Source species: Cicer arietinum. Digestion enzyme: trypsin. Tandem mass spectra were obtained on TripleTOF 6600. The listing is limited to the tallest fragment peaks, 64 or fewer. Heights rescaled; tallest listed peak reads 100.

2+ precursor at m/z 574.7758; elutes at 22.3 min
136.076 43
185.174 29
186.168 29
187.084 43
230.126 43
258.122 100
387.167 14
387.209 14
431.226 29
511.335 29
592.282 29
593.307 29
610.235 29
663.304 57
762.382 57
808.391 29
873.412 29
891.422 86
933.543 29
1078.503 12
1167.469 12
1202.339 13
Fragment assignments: 230.126 is a2, 258.122 is b2, 387.167 is b3, 592.282 is y5, 663.304 is y6, 762.382 is y7, 873.412 is y8-H2O, 891.422 is y8
First choice: AWEVAC[Carbamidomethyl]STPK
ID confidence: 0.90
Modifications: carbamidomethylation on C6
Chemical formula: C50H77N13O16S
Calculated mass: 1147.5332 Da
Error: +3.4 ppm
Explained intensity: 53%
Source protein: endo-polygalacturonase (LOC101490439, A0A1S3EEN2)
Protein positions: 87-96
Taxon: Cicer arietinum